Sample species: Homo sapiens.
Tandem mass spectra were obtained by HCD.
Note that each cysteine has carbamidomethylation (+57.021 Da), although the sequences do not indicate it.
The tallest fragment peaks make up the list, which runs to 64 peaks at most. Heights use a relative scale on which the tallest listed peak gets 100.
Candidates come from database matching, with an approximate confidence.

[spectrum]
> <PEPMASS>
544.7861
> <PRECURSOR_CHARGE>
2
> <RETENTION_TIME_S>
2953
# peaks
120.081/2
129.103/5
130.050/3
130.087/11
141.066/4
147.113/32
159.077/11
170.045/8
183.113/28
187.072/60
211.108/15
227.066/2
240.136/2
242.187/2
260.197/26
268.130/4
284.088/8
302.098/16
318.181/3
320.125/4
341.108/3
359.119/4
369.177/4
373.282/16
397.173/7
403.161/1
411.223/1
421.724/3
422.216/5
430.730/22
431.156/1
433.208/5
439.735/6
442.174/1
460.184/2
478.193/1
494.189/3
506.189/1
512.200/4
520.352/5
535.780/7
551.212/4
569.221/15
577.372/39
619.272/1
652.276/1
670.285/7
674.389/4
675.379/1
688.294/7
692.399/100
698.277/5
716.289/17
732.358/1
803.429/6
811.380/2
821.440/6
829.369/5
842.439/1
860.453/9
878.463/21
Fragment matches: 120.081 is immonium F, 129.103 is y1-H2O, 130.087 is y1-NH3, 147.113 is y1, 159.077 is int. GE-CO, 183.113 is a2, 187.072 is int. GE, 211.108 is b2, 240.136 is a3, 242.187 is y2-H2O, 260.197 is y2, 268.130 is b3, 284.088 is int. GED-H2O, 302.098 is int. GED, 318.181 is int. GFL, 320.125 is int. DGF, 359.119 is int. GEDG, 369.177 is a4, 373.282 is y3, 397.173 is b4, 411.223 is y7++, 430.730 is y8-H2O++, 433.208 is int. DGFL, 439.735 is y8++, 494.189 is b5-H2O, 512.200 is b5, 520.352 is y4, 535.780 is parent-H2O++, 551.212 is b6-H2O, 569.221 is b6, 577.372 is y5, 674.389 is y6-H2O, 675.379 is y6-NH3, 688.294 is a7, 692.399 is y6, 698.277 is b7-H2O, 716.289 is b7, 803.429 is y7-H2O, 821.440 is y7, 829.369 is b8, 860.453 is y8-H2O, 878.463 is y8
Peptide: [Gln->pyro-Glu]-QVGEDGFLLK
Reliability: very high, 99%
Calculated mass: 1087.5550 Da | Error: +2.5 ppm | Bonds covered: 8 of 9 | Measured neutral mass: 1087.558 Da | Residues whose order the peaks leave open: Q1-V2